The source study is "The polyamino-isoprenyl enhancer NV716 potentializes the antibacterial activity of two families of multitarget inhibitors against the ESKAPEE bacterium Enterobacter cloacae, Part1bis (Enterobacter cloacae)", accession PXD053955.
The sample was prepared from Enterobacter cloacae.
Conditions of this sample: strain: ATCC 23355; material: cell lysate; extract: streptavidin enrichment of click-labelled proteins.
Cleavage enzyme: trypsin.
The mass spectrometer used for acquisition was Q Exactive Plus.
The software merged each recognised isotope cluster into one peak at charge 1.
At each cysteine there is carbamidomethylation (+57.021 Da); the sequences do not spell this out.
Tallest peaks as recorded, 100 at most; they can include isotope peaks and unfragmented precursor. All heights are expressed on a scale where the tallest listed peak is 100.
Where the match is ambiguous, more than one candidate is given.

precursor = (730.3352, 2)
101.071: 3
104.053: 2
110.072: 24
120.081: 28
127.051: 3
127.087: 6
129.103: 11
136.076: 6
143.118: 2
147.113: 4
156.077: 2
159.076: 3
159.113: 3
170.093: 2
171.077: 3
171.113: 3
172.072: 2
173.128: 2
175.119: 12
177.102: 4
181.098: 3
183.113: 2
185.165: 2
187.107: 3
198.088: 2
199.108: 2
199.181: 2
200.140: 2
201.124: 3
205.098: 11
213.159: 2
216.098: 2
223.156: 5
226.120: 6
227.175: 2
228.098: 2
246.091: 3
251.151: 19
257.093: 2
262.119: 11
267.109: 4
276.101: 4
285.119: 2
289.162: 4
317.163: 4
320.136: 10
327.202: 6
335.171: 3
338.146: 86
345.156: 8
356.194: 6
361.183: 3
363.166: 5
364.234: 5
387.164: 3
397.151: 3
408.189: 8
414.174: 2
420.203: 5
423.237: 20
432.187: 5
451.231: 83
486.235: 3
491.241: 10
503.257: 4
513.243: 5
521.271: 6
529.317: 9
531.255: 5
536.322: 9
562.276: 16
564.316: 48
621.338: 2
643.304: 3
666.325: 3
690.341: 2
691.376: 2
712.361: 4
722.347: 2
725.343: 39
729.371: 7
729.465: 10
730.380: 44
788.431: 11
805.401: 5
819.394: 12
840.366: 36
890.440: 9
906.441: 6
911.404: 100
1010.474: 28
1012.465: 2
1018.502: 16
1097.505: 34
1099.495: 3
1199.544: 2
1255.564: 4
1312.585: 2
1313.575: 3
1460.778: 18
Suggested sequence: FGGTSVADYAAMNR
Confidence: very strong, 99%
Other possibilities: -
Modified residues: none
Molecular formula: C62H94N18O21S
Precursor mass error: -0.2 ppm
Explained intensity: 38%
Bonds covered: 13 of 13
Protein's organism: Enterobacter cloacae
Stretches of unproven order: none
What each peak is: immonium M 104.053, immonium F 120.081, immonium Y 136.076, y1 175.119, a2 177.102, int GGT-H2O 198.088, b2 205.098, int GGT 216.098, b3 262.119, y2 289.162, a4 335.171, b4-H2O 345.156, b4 363.166, y3 420.203, b5-H2O 432.187, y4 491.241, b6-H2O 531.255, y5 562.276, y6 725.343, y7 840.366, y8 911.404, y9 1010.474, y10 1097.505, y12 1255.564, y13 1312.585